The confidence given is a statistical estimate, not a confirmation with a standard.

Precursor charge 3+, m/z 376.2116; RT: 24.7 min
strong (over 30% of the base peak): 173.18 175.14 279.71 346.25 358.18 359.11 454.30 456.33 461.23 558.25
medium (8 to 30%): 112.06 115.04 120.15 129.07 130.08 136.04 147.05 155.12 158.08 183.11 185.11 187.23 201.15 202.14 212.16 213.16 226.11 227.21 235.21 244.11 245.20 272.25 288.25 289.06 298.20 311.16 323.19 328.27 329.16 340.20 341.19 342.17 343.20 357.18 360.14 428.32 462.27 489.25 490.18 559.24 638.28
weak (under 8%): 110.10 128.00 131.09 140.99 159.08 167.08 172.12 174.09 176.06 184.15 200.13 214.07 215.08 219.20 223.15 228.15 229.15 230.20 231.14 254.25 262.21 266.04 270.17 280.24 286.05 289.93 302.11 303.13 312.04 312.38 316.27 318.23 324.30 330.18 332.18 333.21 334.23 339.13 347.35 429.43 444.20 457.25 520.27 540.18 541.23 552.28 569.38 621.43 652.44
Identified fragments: 175.14 (y1), 346.25 (y3), 461.23 (y4), 558.25 (y5), 279.71 (y5++), 244.11 (b2), 357.18 (b3), 456.33 (b4), 569.38 (b5), 158.08 (y1-NH3), 226.11 (b2-H2O), 340.20 (b3-NH3), 428.32 (a4), 457.25 (b4 isotope), 462.27 (y4 isotope), 559.24 (y5 isotope)
Proposed peptide: KDLVLPDGNR
Estimated probability: 99%
Calculated monoisotopic mass: 1125.6142 Da | Species: Mus musculus | Measured neutral mass: 1125.613 Da | Residues whose order the peaks leave open: K1-D2, G8-N9

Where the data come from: The biological source of the sample is Mus musculus. Sample conditions: strain: embryonic stem cells; material: nuclear extract; genotype: FLAG-BMAL1 expressing; treatment: anti-FLAG immunoprecipitation; extract: anti-FLAG pull-down, on-bead tryptic digest. The enzyme used for digestion was trypsin. The measurements used LTQ Orbitrap as the mass spectrometer and HCD for fragmentation. Fragment masses are of low resolution, good to about 0.5 m/z.